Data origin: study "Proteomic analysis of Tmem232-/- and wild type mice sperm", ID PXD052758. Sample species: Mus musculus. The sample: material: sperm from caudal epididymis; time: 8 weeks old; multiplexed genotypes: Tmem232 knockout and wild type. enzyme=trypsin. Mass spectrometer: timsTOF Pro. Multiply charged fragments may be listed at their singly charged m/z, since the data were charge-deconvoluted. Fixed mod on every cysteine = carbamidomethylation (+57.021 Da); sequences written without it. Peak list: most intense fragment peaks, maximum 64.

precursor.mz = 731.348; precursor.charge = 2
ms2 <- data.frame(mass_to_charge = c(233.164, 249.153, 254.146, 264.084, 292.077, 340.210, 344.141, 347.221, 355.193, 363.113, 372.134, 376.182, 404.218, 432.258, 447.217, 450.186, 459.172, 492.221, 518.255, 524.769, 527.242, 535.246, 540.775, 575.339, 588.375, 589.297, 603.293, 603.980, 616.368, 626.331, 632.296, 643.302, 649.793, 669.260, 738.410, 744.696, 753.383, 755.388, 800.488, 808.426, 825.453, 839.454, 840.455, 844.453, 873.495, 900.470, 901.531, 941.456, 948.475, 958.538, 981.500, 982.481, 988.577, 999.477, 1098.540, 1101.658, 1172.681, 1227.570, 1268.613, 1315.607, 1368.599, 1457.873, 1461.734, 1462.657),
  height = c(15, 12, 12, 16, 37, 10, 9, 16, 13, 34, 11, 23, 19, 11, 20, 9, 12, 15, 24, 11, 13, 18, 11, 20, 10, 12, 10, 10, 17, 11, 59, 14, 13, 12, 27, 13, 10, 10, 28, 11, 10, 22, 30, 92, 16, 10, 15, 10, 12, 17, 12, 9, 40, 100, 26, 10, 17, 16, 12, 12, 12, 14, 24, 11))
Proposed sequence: FSEVCTYLDSLK (high)
Theoretical neutral mass: 1460.6857 Da
Backbone bonds with an ion: 7 of 11
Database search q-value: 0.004
Organism: Mus musculus
Order taken from the database: F1-S2, L8-L11
Fragment ions: 540.775: y(9)-H2O++; 575.339: y(5)+; 738.410: y(6)+; 839.454: y(7)+; 999.477: y(8)+; 1098.540: y(9)+; 1227.570: y(10)+; 1315.607: b(11)+